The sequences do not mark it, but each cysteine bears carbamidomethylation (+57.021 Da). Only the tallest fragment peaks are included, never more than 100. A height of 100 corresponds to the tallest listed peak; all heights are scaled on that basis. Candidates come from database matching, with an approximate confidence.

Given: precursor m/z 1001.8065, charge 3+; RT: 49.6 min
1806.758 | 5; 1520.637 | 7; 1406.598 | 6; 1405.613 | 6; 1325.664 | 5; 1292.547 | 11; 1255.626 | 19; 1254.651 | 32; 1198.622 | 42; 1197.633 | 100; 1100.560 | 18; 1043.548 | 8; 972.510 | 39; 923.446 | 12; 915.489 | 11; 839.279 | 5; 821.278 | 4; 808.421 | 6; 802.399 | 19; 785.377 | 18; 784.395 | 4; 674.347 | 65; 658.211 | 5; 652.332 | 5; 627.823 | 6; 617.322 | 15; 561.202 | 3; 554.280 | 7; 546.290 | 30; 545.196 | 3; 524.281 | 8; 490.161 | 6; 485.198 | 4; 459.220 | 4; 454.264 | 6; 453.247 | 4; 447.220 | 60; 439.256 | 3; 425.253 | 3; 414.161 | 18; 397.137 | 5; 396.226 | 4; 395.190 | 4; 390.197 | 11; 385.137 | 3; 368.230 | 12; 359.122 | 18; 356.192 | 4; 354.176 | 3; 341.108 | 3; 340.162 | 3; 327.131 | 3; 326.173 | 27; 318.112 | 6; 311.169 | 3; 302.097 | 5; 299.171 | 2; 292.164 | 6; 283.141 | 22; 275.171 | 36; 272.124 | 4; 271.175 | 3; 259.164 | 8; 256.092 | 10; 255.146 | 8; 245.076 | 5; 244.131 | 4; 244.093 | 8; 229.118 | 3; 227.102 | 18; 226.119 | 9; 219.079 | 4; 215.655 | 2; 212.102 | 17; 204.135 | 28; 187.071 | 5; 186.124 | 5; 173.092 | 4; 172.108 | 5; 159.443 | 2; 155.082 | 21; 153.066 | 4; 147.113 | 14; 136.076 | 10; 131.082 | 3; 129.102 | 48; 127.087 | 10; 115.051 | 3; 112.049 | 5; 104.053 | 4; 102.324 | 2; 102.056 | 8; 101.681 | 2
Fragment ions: 147.113 y1 +K, 204.135 y2 +G, 275.171 y3 +A, 390.197 y4 +D, 447.220 y5 +G, 546.290 y6 +V, 617.322 y7 +A, 674.347 y8 +G, 802.399 y9 +Q, 915.489 y10 +L, 972.510 y11 +G, 1043.548 y12 +A, 1100.560 y13 +G, 1197.633 y14 +P, 1254.651 y15 +G, 627.823 y15^2+, 1325.664 y16 +A, 115.051 b2 +GG, 244.093 b3 +E, 359.122 b4 +D, 490.161 b5 +M, 561.202 b6 +A, 839.279 b8 +DY, 1292.547 b12, 1405.613 b13 +I, 1520.637 b14 +D, 1806.758 b18, 129.102 y1-H2O, 186.124 y2-H2O, 784.395 y9-H2O, 785.377 y9-NH3, 341.108 b4-H2O, 658.211 b7-H2O, 821.278 b8-H2O, 127.087 GP-CO internal, 155.082 GP internal, 173.092 TA internal, 187.071 GE internal, 212.102 GPG internal, 226.119 AGP internal, 227.102 PE internal, 229.118 EV internal, 245.076 ED internal, 272.124 VGD internal, 283.141 AGPG internal, 292.164 YK internal, 299.171 GLQ internal, 302.097 GED internal, 318.112 DMA internal, 326.173 PEV internal, 356.192 GLQG internal, 396.226 PGAGL internal, 439.256 PEVI internal, 454.264 KPEV internal, 524.281 PGAGLQ internal, 554.280 PEVID internal, 102.056 imm E, 104.053 imm M, 136.076 imm Y
Leading candidate: GGEDMADYKPEVIDGTAGPGAGLQGAVGDAGK
Conf.: secure
Calculated mass: 3002.3927 Da; Backbone bonds with an ion: 25 of 31; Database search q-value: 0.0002; Protein match: Glycine reductase complex selenoprotein GrdB2 (TPE_2133, S5ZPS2); Residues whose order the peaks leave open: D7-Y8, K9-V12, G15-T16

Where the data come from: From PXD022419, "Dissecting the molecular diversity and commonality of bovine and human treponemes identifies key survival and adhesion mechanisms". The sample: organism: Treponema pedis; material: cell pellet. Proteins were cut into peptides with trypsin. The measurements were made on Q Exactive.